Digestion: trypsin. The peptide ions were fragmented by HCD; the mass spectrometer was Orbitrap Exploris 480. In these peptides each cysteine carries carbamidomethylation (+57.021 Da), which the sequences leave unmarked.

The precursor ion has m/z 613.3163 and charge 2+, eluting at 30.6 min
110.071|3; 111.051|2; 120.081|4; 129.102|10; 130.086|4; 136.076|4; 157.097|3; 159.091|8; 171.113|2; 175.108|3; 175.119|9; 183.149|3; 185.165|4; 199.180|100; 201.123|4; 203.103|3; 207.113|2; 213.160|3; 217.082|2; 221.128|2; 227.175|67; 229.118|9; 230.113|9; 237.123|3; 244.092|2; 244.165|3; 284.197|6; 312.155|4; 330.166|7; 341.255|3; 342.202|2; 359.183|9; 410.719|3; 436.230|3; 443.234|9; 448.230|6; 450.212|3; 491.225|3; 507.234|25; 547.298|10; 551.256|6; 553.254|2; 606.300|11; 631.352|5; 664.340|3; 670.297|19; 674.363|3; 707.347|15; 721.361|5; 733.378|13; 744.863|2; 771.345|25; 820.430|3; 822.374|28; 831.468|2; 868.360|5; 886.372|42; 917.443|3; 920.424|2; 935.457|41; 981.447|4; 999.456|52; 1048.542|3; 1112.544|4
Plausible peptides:
  IIIDTYGGM(+15.99)AR [near certain]
Modified residues: oxidation on M9; Chemical formula: C53H88N14O17S; Precursor error: +0.6 ppm; Backbone bonds with an ion: 8 of 10
Annotated peaks:
* 199.180 = a2
* 227.175 = b2
* 999.456 = y9
* 886.372 = y8
* 935.457 = y9-CH4SO
* 822.374 = y8-CH4SO
* 507.234 = y5
* 771.345 = y7
* 670.297 = y6
* 707.347 = y7-CH4SO
* 606.300 = y6-CH4SO
* 175.119 = y1
* 443.234 = y5-CH4SO
* 229.118 = int ID
* 330.166 = int IDT
* 868.360 = y8-H2O
* 136.076 = Imm-Y
* 981.447 = y9-H2O
* 201.123 = int ID-CO
* 1112.544 = y10
* 312.155 = int IDT-H2O
* 491.225 = y9-H2O++
* 450.212 = y4
* 1048.542 = y10-CH4SO
* 217.082 = int DT
* 342.202 = int IID